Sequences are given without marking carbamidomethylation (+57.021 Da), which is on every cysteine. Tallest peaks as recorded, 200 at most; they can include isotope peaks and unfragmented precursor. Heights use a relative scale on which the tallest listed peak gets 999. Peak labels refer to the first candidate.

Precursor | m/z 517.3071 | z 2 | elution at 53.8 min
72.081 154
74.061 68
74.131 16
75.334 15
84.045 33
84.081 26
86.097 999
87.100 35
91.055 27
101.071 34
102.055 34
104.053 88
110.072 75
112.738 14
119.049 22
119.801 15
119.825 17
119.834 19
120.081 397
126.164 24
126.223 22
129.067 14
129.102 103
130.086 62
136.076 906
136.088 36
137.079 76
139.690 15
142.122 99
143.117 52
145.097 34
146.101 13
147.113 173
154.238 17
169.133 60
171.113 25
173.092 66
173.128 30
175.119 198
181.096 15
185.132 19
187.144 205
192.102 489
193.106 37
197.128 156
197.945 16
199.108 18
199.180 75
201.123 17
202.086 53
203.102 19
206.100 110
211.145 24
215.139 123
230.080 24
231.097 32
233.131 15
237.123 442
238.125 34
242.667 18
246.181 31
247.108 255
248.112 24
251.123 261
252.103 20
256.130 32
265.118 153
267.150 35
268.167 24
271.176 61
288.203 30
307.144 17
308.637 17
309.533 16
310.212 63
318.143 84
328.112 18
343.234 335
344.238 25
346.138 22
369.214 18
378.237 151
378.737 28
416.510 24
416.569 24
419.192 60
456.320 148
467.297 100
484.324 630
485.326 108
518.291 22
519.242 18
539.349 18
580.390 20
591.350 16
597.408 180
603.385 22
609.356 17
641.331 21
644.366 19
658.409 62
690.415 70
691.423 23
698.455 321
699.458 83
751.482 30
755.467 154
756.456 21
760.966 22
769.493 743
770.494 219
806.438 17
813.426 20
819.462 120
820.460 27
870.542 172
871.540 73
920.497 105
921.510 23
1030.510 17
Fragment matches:
175.119,y1 +R
288.203,y2 +L
484.324,y4 +PV
242.667,y4²⁺
597.408,y5 +L
698.455,y6 +T
769.493,y7 +A
870.542,y8 +T
265.118,b2 +YT
271.176,y2-NH3
467.297,y4-NH3
751.482,y7-H2O
247.108,b2-H2O
318.143,b3-H2O
419.192,b4-H2O
237.123,a2
145.097,internal TA-CO
169.133,internal PV-CO
173.092,internal TA
187.144,internal TL-CO
197.128,internal PV
211.145,internal LP
215.139,internal TL
310.212,internal LPV
72.081,immonium V
74.061,immonium T
86.097,immonium L/I
136.076,immonium Y
87.100,immonium L/I+i
137.079,immonium Y+i
238.125,a2+i
248.112,b2-H2O+i
485.326,y4+i
699.458,y6+i
770.494,y7+i
871.540,y8+i
Putative peptide: YTATLPVLR
Reliability: 99%
Modified residues: none
Molecular formula: C48H80N12O13
Calculated mass: 1032.5968 Da
Precursor mass error: +2.8 ppm
Explained intensity: 61%
Bond coverage: 7 of 8
Protein: NPC intracellular cholesterol transporter 2 homolog a (Npc2a, Q9VQ62)
Residues: 109-117
Taxon: Drosophila melanogaster
Neutral mass: 1032.600 Da
Residues the ladder does not order: P6-V7

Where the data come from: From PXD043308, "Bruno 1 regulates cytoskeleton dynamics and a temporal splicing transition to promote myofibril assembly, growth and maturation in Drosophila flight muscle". Species of origin: Drosophila melanogaster. For digestion, trypsin was used. Precursors were fragmented using HCD; instrument: Q Exactive HF.